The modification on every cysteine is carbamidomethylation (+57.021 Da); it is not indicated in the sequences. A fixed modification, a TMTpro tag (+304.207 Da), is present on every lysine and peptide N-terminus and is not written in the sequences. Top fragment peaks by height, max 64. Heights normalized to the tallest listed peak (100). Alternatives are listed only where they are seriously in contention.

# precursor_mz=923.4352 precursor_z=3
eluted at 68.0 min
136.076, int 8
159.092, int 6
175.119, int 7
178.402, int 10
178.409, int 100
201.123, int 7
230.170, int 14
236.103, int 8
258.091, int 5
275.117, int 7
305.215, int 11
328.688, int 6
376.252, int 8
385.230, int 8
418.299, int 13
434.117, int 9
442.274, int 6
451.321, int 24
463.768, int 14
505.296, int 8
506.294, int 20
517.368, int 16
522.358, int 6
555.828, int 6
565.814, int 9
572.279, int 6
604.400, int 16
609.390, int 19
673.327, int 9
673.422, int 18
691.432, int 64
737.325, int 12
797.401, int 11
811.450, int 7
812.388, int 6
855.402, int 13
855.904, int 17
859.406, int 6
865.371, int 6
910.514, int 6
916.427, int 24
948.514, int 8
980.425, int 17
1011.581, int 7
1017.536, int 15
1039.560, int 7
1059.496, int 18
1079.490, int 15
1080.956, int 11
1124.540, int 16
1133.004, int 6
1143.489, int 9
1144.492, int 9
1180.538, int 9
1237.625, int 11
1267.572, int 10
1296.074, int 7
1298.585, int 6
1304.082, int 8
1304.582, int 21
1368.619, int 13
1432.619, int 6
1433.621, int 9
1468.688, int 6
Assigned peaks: 175.119 y1, 737.325 y6, 980.425 y8, 1143.489 y9, 1432.619 y12, 418.299 b1, 517.368 b2, 604.400 b3, 691.432 b4, 1124.540 b7, 1237.625 b8, 572.279 y5-CH4SO, 673.327 y6-CH4SO, 859.406 y7-CH4SO, 916.427 y8-CH4SO, 1079.490 y9-CH4SO, 1180.538 y10-CH4SO, 1267.572 y11-CH4SO, 1368.619 y12-CH4SO, 673.422 b4-H2O, 434.117 internal-P(+15.99)CC, 136.076 Imm-Y, 159.092 Imm-W, 305.215 tag ion, 1144.492 y9 iso1, 1433.621 y12 iso1
Candidate: LVSSP(+15.99)CCIVTSTYGWTANM(+15.99)ER - moderate, 75%
Precursor neutral mass: 2767.284 Da

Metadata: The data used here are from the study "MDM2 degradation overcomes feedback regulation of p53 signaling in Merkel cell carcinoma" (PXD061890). Material from Homo sapiens was analysed. Protease: trypsin. The instrument was Orbitrap Fusion Lumos, and the fragmentation method was HCD.